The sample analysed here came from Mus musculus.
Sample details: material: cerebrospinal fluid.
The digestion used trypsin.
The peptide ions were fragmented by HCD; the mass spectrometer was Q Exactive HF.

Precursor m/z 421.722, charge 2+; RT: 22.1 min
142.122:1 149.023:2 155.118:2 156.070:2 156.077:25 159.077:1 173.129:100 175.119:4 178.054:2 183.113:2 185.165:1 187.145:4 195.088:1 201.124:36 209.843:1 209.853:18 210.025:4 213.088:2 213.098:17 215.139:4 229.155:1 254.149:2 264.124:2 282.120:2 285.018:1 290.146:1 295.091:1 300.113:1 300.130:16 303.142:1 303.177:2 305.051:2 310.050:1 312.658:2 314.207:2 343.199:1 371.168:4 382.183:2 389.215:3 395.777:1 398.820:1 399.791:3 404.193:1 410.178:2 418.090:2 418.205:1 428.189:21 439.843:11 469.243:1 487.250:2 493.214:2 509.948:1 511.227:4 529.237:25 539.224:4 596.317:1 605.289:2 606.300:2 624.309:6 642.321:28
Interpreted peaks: 156.077 y1 +H, 213.098 y2 +G, 300.130 y3 +S, 371.168 y4 +A, 428.189 y5 +G, 529.237 y6 +T, 642.321 y7 +L, 201.124 b2 +TV, 314.207 b3 +L, 195.088 y2-H2O, 282.120 y3-H2O, 410.178 y5-H2O, 511.227 y6-H2O, 624.309 y7-H2O, 312.658 y7-H2O++, 183.113 b2-H2O, 173.129 a2, 159.077 internal TG, 187.145 internal LT-CO, 215.139 internal LT, 343.199 internal LTGA
Peptide: TVLTGASGH - very strong, 99%
Modified residues: none
Formula: C35H59N11O13
Calculated monoisotopic mass: 841.4294 Da
Explained intensity: 76%
Source protein: Complement C3 (C3, P01027)
Location: 75-83
Termini: one end was not made by the enzyme
Residues the ladder does not order: T1-V2